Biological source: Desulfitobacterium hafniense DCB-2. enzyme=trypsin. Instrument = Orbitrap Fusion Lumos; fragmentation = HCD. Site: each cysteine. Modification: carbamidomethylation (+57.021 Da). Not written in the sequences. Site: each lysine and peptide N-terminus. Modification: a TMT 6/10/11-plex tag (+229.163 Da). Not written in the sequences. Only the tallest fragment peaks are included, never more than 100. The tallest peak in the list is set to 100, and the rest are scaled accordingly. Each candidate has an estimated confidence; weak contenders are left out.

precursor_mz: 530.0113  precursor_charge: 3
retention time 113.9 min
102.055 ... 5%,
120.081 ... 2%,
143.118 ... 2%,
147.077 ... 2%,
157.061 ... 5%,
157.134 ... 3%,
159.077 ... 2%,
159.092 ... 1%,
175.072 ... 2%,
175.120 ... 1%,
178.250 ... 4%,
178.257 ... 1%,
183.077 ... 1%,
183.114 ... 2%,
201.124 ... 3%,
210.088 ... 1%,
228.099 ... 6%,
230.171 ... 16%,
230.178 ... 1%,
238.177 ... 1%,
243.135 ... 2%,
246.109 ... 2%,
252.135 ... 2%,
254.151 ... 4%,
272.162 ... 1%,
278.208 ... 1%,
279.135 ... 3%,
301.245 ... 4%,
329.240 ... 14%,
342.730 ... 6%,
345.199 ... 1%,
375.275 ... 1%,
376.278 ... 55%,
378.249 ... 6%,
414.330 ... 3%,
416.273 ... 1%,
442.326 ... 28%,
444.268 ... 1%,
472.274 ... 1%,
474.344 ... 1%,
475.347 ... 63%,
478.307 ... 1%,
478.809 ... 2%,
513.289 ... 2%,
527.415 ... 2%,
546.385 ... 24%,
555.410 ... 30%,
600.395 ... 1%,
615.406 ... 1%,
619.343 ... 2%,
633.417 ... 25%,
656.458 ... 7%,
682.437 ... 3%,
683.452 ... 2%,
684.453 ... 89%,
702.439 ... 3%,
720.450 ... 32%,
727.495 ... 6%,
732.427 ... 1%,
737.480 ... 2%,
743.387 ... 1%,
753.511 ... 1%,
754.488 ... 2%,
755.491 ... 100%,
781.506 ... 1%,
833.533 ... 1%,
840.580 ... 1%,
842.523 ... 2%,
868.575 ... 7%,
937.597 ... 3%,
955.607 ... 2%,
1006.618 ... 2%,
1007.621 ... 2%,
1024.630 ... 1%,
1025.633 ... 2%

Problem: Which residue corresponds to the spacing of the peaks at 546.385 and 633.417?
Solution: Observed difference: 87.032. Matching residue: serine (S). Residue mass: 87.032.

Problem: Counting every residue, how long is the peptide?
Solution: 11 amino acid residues.

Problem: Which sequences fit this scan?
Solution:
- VIIEAISSAVK (confident)

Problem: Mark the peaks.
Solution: [(376.278, "y1"), (475.347, "y2"), (238.177, "y2^2"), (546.385, "y3"), (633.417, "y4"), (720.450, "y5"), (833.533, "y6"), (329.240, "b1"), (442.326, "b2"), (555.410, "b3"), (684.453, "b4"), (755.491, "b5"), (868.575, "b6"), (955.607, "b7"), (615.406, "y4-H2O"), (702.439, "y5-H2O"), (737.480, "b5-H2O"), (937.597, "b7-H2O"), (1024.630, "b8-H2O"), (301.245, "a1"), (414.330, "a2"), (527.415, "a3"), (656.458, "a4"), (727.495, "a5"), (840.580, "a6"), (147.077, "internal SS-CO"), (157.061, "internal SS-H2O"), (159.077, "internal SA"), (175.072, "internal SS"), (183.114, "internal IS-H2O"), (201.124, "internal IS"), (228.099, "internal SSA-H2O"), (243.135, "internal IE"), (246.109, "internal SSA"), (254.151, "internal AIS-H2O"), (272.162, "internal AIS"), (102.055, "E immonium"), (230.171, "intact tag"), (1025.633, "b8-H2O 13C")]

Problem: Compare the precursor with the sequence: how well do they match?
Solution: Calculated m/z 530.0077 implies an error of +6.8 ppm.

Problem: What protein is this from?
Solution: Methyl-accepting chemotaxis sensory transducer (Dhaf_1521, B8FP48), residues 219 to 229.

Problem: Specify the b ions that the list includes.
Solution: b1, b2, b3, b4, b5, b6 and b7.